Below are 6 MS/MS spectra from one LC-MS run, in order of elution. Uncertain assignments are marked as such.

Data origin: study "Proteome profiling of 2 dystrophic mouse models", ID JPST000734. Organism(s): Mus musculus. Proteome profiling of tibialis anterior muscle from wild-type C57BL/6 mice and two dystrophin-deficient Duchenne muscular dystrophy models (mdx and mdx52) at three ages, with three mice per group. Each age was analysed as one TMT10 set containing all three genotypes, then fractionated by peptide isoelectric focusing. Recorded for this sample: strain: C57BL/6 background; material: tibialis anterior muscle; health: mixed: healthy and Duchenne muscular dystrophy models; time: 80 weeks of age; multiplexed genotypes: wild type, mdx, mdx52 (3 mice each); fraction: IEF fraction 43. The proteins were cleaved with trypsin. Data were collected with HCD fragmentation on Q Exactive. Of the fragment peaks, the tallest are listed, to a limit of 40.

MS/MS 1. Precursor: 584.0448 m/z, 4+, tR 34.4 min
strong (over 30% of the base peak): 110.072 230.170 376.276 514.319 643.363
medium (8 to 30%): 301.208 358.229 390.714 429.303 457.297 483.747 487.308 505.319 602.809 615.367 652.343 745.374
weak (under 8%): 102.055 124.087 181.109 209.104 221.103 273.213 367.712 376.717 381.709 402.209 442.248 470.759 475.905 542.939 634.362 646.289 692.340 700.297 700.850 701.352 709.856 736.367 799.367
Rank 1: [TMT6plex]-AGVGEHADVP[Oxidation]GPVMVEEK[TMT6plex] and a calcium ion in place of two protons (+37.947 Da), position not fixed by the fragments (prob. 45%); or [TMT6plex]-AGVGEHADVPGPVM[Oxidation]VEEK[TMT6plex] with a calcium ion in place of two protons (+37.947 Da) (unlocalised) (prob. 40%)
Localization is not certain.
Peak assignments, assuming the first:
102.055  imm. E
110.072  imm. H
181.109  int. HA-CO
209.104  int. HA
230.170  intact tag
273.213  a1+
301.208  b1+
358.229  b2+
376.276  y1+
381.709  b6-H2O++
390.714  b6++
429.303  a3+
457.297  b3+
487.308  y2-H2O+
505.319  y2+
514.319  b4+
615.367  a5+
634.362  y3+
643.363  b5+

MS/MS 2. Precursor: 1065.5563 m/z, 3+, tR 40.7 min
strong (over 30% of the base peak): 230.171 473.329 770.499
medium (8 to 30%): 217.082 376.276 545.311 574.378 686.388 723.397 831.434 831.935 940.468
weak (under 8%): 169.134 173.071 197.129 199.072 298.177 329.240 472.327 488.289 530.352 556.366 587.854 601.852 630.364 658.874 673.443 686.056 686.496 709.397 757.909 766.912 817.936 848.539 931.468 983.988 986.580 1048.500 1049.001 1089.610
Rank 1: [TMT6plex]-VK[TMT6plex]C[Carbamidomethyl]ENLGGESEW[Dioxidation]SEISEPVTPK[TMT6plex] (prob. 90%)
Theoretical neutral mass: 3193.6421 Da
Explained intensity: 89%
Residues the ladder does not order: C3-E4, S16-E17
Peak assignments:
169.134  int. PV-CO
197.129  int. PV
199.072  int. ES-H2O
217.082  int. ES
230.171  intact tag
298.177  int. PVT
329.240  b1+
376.276  y1+
473.329  y2+
488.289  b4++
545.311  b5++
556.366  y3-H2O+
574.378  y3+
601.852  b6++
630.364  b7++
658.874  b8++
673.443  y4+
686.496  b2+
723.397  b9++
757.909  b10-H2O++
766.912  b10++
770.499  y5+
831.434  b11++
831.935  b11++ isotope
931.468  b12-H2O++
940.468  b12++
983.988  b13++
986.580  y7+
1048.500  b14++
1049.001  b14++ isotope
1089.610  b5+

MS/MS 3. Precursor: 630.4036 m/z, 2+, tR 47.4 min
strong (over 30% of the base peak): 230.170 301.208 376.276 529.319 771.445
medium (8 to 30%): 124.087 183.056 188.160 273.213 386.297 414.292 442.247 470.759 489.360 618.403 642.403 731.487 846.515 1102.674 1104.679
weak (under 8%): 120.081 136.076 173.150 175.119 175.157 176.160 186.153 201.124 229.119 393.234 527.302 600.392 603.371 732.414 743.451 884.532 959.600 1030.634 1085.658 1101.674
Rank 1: no confident match

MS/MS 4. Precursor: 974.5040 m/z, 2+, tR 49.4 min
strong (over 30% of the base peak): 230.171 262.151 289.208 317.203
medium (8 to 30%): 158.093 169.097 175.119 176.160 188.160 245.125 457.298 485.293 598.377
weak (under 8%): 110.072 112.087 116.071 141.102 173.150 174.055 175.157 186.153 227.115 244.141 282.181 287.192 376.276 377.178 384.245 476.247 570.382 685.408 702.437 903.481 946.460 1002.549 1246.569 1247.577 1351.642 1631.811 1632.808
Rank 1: [TMT6plex]-SPAISW[Dioxidation]VNNLEVDSR (prob. 90%)
Theoretical neutral mass: 1946.9901 Da
Explained intensity: 84%
Residues the ladder does not order: P2-A3, N8-E11
Peak assignments:
112.087  imm. R-NH3
141.102  int. PA-CO
158.093  y1-NH3+
169.097  int. PA
175.119  y1+
230.171  intact tag
244.141  y2-H2O+
245.125  y2-NH3+
262.151  y2+
282.181  int. PAI
289.208  a1+
317.203  b1+
377.178  y3+
457.298  a3+
476.247  y4+
485.293  b3+
570.382  a4+
598.377  b4+
685.408  b5+
903.481  b6+
946.460  y8+
1002.549  b7+
1246.569  y10-NH3+
1631.811  y14+
1632.808  y14+ isotope

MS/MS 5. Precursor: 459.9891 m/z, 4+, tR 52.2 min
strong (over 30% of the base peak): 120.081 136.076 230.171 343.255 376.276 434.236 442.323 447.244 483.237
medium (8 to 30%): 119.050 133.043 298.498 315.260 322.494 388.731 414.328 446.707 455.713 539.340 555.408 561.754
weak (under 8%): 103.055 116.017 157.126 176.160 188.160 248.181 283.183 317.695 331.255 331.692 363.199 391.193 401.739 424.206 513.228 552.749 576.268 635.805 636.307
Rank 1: unidentified

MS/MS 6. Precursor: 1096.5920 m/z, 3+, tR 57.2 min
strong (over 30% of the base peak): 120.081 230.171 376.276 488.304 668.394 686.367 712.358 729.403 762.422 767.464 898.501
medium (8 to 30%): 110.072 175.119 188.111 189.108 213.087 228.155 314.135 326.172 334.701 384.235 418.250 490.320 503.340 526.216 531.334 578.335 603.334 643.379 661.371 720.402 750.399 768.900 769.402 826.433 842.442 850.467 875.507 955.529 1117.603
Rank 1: [TMT6plex]-TSIHVMPDTPDILLSRVNQITM[Oxidation]SDK[TMT6plex] selected as M+2 (prob. 55%); or [TMT6plex]-TSIHVMPDTPDILLSRVN[Deamidated]QITM[Oxidation]SDK[TMT6plex] selected as M+1 (prob. 20%); or [TMT6plex]-TSIHVMPDTPDILLSRVNQ[Deamidated]ITM[Oxidation]SDK[TMT6plex] selected as M+1 (prob. 10%)
The extra dalton could be deamidation or an isotope peak.
Peak assignments, assuming the first:
110.072  imm. H
213.087  int. PD
230.171  intact tag
314.135  int. PDT
326.172  int. PDI
334.701  b4++
376.276  y1+
384.235  b5++
418.250  b2+
503.340  a3+
526.216  int. PDTPD
531.334  b3+
578.335  y3+
661.371  y4-CH4SO+
668.394  b4+
712.358  b11++
762.422  y5-CH4SO+
767.464  b5+
768.900  b12++
769.402  b12++ isotope
875.507  y6-CH4SO+
898.501  b6+
1117.603  y8-CH4SO+